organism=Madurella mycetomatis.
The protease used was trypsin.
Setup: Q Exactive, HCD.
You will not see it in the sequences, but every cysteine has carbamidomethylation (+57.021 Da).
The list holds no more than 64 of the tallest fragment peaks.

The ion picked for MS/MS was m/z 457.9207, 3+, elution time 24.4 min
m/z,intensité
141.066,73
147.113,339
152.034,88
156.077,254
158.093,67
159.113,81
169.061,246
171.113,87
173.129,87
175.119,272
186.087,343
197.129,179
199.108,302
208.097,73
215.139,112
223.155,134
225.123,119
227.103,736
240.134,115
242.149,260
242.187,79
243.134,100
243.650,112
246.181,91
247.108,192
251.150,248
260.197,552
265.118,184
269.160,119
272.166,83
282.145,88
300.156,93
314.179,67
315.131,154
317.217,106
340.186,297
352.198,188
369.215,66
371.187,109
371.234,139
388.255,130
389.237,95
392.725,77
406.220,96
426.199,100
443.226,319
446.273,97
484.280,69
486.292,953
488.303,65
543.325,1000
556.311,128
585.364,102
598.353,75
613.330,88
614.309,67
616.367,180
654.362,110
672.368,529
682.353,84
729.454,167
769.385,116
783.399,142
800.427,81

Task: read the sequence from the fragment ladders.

The precursor's neutral mass is 1370.740 Da, given m/z 457.9207 and charge 3+.

y ions: C-terminus first, starting mass water plus a proton (19.018):
y1 147.113: +128.095 = K
y2 260.197: +113.084 = L/I
y3 389.237: +129.040 = E
y4 486.292: +97.055 = P
y5 585.364: +99.072 = V
Difference between MH+ and the last y ion: 786.38 = a gap of unknown composition

Start at 1.007 (a proton) and follow the b series from the N-terminus:
b ion 314.179: +313.172 = a gap of unknown composition
b ion 443.226: +129.047 = E
b ion 556.311: +113.085 = L/I
b ion 613.330: +57.019 = G

Between the cleavages of b 613.330 and y 585.364, by the precursor mass: 174.06 = a gap consistent with S + S

What the steps support is (313.172 Da)ELG(174.06 Da)VPELK; they leave the rest open. I and L are not distinguished.

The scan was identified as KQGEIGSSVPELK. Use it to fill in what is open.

KQG accounts for the 313.172 gap (calc. 313.175).
SS accounts for the 174.06 gap (calc. 174.064).
Whole peptide: calculated 1370.741 Da, measured 1370.740.

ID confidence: secure, 99%
Assigned peaks: 147.113 is y1, 260.197 is y2, 389.237 is y3, 486.292 is y4, 243.650 is y4^2+, 585.364 is y5, 314.179 is b3, 443.226 is b4, 556.311 is b5, 613.330 is b6, 242.187 is y2-18, 240.134 is b2-17, 426.199 is b4-17, 682.353 is b7-18, 769.385 is b8-18, 282.145 is internal-GEI-18, 300.156 is internal-GEI, 315.131 is internal-QGE, 340.186 is internal-PEL
Probable co-eluting peptide: GQLEVAAVK, 2+, precursor 457.77. Ions: 186.087 is b2, 246.181 is y2, 317.217 is y3, 388.255 is y4, 616.367 is y6, 729.454 is y7